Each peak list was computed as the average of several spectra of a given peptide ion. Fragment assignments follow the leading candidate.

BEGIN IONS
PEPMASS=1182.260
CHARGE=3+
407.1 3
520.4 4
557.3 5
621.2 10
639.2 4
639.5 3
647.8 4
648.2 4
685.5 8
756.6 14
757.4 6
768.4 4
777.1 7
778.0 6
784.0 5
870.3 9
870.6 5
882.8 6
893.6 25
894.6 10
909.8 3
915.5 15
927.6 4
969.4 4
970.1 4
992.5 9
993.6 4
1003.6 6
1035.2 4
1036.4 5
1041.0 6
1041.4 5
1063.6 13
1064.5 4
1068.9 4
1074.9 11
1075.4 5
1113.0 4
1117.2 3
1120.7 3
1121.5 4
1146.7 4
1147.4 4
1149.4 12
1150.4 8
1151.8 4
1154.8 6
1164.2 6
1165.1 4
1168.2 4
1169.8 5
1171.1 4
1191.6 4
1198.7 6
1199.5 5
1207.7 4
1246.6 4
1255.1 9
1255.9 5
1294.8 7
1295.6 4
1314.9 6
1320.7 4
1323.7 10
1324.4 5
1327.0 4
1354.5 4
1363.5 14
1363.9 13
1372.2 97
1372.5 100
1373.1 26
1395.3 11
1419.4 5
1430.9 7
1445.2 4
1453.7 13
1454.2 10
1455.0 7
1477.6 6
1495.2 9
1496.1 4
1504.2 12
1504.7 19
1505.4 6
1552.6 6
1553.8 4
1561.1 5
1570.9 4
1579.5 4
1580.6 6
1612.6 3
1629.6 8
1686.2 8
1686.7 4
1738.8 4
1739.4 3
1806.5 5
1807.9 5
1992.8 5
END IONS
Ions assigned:
* 520.4 = b5-H2O
* 557.3 = y5
* 621.2 = b6-H2O
* 639.5 = b6
* 685.5 = y6
* 756.6 = y7
* 757.4 = y7 M+1
* 870.3 = y16²⁺
* 893.6 = y8
* 894.6 = y8 M+1
* 915.5 = y26³⁺
* 927.6 = y17²⁺
* 992.5 = y9
* 993.6 = y9 M+1
* 1036.4 = b9
* 1063.6 = y20²⁺
* 1074.9 = y30³⁺
* 1113.0 = y21²⁺
* 1120.7 = y10
* 1149.4 = b10
* 1150.4 = b10 M+1
* 1198.7 = y23²⁺
* 1207.7 = y11
* 1255.1 = y24²⁺
* 1294.8 = y12
* 1320.7 = b12
* 1323.7 = y25²⁺
* 1363.5 = y26-H2O²⁺ or y26-NH3²⁺
* 1372.5 = y26²⁺
* 1395.3 = b26²⁺
* 1430.9 = b27²⁺
* 1453.7 = y27²⁺
* 1495.2 = b28²⁺ or y28-H2O²⁺
* 1504.7 = y28²⁺
* 1629.6 = b31²⁺
* 1686.2 = b32²⁺
* 1738.8 = y16
Peptide call: Q[Gln->pyro-Glu]IVTLTYPHIGNVGTNDADEESSQVHAQGLVIR
Match confidence: confident
Calculated mass: 3543.7594 Da | Residues whose order the peaks leave open: Q1-V3, T4-L5, G11-N12, G14-N16, A18-E21, G29-V31

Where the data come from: Organism: Escherichia coli. How were the ions fragmented? By CID. Low-resolution MS/MS; allow 0.5 m/z on fragment masses.